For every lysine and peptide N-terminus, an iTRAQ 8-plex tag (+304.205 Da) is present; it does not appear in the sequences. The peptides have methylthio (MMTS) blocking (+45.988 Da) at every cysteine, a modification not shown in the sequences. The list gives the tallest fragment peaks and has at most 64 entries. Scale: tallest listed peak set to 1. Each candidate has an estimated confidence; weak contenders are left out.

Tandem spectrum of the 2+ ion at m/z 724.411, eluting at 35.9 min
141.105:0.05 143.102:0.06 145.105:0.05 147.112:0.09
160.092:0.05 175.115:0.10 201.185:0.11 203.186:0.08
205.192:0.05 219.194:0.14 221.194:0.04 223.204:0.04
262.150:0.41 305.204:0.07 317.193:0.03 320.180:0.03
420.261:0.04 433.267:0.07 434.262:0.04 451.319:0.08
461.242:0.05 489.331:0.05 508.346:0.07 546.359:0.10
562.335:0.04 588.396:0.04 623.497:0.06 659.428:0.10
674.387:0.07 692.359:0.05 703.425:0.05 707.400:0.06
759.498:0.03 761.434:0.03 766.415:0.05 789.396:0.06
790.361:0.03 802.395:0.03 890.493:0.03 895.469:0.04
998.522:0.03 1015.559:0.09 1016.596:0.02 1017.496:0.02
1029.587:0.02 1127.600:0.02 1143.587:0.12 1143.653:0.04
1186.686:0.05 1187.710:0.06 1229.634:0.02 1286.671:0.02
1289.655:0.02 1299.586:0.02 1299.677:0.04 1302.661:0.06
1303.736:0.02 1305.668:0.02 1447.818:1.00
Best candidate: QLIVANAGDSR
Match probability: 0.98
Modifications: only the fixed ones | Formula: C54[13C]7H106N19[15N]O20 | Share of listed intensity explained: 47% | Protein: Protein phosphatase 1G (PPM1G, O15355) | Residues: 340-350 | Residues whose order the peaks leave open: V4-D9
Assigned peaks: [(175.115, "y1 +R"), (262.150, "y2 +S"), (789.396, "y8"), (1015.559, "y10 +LI"), (433.267, "b1 +Q"), (546.359, "b2 +L"), (659.428, "b3 +I"), (1186.686, "b9"), (998.522, "y10-NH3"), (1447.818, "precursor")]

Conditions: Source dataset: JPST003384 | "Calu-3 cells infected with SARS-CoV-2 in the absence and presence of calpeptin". Sample origin: Homo sapiens. The sample: strain: Calu-3; material: cells. Peptides were produced with trypsin as the protease. Acquisition was done on TripleTOF 5600.